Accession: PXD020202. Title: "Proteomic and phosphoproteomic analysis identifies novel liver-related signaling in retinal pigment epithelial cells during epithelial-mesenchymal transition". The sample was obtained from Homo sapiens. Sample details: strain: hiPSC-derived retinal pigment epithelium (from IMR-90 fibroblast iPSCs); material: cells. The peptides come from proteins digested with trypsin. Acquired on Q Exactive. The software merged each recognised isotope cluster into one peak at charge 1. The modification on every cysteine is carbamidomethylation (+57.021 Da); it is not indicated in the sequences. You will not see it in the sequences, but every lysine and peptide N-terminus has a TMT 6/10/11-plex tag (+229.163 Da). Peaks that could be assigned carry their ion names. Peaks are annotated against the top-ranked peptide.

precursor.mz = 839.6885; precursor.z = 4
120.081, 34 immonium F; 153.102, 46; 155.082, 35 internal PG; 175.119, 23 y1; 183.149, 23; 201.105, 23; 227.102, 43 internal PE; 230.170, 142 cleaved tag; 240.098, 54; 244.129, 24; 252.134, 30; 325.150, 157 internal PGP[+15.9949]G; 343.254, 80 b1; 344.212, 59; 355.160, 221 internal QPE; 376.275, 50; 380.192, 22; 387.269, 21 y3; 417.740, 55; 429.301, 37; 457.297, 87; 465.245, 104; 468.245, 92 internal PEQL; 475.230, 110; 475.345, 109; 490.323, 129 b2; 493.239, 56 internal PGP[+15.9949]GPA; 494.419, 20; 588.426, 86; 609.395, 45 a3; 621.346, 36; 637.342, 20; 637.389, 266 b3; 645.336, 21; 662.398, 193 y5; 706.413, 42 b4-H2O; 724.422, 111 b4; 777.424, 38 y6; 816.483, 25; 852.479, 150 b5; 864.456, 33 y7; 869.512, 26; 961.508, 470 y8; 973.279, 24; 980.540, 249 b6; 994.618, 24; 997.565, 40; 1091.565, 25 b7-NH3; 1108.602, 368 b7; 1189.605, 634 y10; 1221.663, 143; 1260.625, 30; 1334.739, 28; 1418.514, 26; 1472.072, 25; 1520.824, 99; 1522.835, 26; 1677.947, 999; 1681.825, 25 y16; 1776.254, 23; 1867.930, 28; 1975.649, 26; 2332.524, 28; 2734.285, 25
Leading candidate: LFFSQQQPEQLVPGP[+15.9949]GPAPMPSDFQVLR (prob. 0.45); LFFSQQQPEQLVP[+15.9949]GPGPAPMPSDFQVLR (prob. 0.40); LFFSQQQPEQLVPGPGPAPM[+15.9949]PSDFQVLR (prob. 0.10)
Localization is not certain.
Observed mass: 3354.725 Da